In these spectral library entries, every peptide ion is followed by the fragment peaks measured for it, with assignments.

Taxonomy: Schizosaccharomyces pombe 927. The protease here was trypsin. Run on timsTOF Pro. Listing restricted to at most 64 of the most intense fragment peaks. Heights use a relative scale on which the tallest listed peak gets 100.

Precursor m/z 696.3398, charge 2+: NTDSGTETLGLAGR
248.073 9
313.113 9 b_3-H2O
315.129 6
349.728 9
358.186 10
408.160 10
416.267 13 y_4
418.267 10
439.928 6
463.760 10
473.288 41 y_5
473.393 7
477.188 10
485.299 9
491.176 6
500.086 6
500.276 7
510.130 7
515.212 7
540.203 6
541.205 10
558.214 8 b_6-H2O
571.283 7
579.240 7
586.369 20 y_6
598.781 8
620.250 7
624.223 9
625.201 6
630.810 8 y_13-NH3²⁺
633.306 8
652.218 10
661.324 7
669.428 7
678.837 8
687.314 7
687.412 11 y_7
687.430 15
688.425 39
740.089 8
755.354 9
771.325 6
772.285 7
789.284 10 b_8-NH3
816.454 40 y_8
816.481 11
831.416 9
837.397 10
889.419 10
917.154 10
917.504 72 y_9
918.458 7
935.468 10
936.459 7
974.519 100 y_10
975.544 15
1003.542 11
1018.481 7
1043.548 6 y_11-H2O
1060.990 7
1061.557 57 y_11
1087.519 9
1176.234 10
1176.585 84 y_12
Reliability: 99%

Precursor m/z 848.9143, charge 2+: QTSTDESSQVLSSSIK
245.081 5
313.116 4
314.098 4
347.224 4 y_3
348.161 4
355.163 4
357.153 5
364.076 5
382.173 9
383.154 5
383.191 4
399.194 5
433.161 4
434.255 5 y_4
452.172 4
498.187 19
498.211 3
502.318 6
510.282 5
515.203 5 b_5-H2O
516.190 13 b_5-NH3
521.294 33 y_5
521.320 3
534.195 4
575.168 4
580.775 4
616.320 4
634.374 29 y_6
645.234 18 b_6-NH3
651.805 4
662.271 7 b_6
690.828 5
694.366 4
696.309 7
711.312 6
719.293 4
732.264 10 b_7-NH3
732.284 6
733.446 20 y_7
735.361 5
735.847 4
748.349 6
749.297 7 b_7
757.393 3
782.292 5
783.338 4
804.730 4
810.873 4
817.403 4
817.879 5
821.374 5
821.894 5
844.476 7 y_8-NH3
861.504 11 y_8
875.759 4
930.336 5
948.532 13 y_9
964.391 4 b_9
1028.409 4
1035.569 13 y_10
1279.654 4 y_12
1662.792 14
1678.801 100
1696.822 19 precursor
Reliability: 99%

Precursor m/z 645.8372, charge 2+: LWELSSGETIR
270.144 6
272.175 6 a_2
300.174 6 b_2
301.160 5
301.173 8
312.149 7
312.158 5
315.154 4
316.094 3
335.137 4
375.201 4
378.177 6
383.173 7
419.156 3
429.214 12 b_3
430.212 9
444.172 5
457.238 4
469.228 7
489.273 5
494.268 3
505.150 6
518.290 8 y_4
527.204 4
539.250 10
540.298 3
547.309 3
553.263 5
559.288 6
571.323 6
575.309 19 y_5
579.328 4
579.395 4
581.280 5
584.306 4
592.819 6
615.260 4
640.354 3
650.326 4
651.392 3
662.346 43 y_6
677.352 5
686.353 6
731.369 17 y_7-H2O
749.376 100 y_7
749.419 5
751.426 5
755.350 4
763.314 3
788.459 3
842.479 3
852.414 5
862.463 67 y_8
862.491 3
878.425 3
907.063 4
951.512 3
973.499 9 y_9-H2O
991.507 58 y_9
993.508 45
994.525 3
1004.985 3
1117.588 3
1159.571 4 y_10-H2O
Reliability: 99%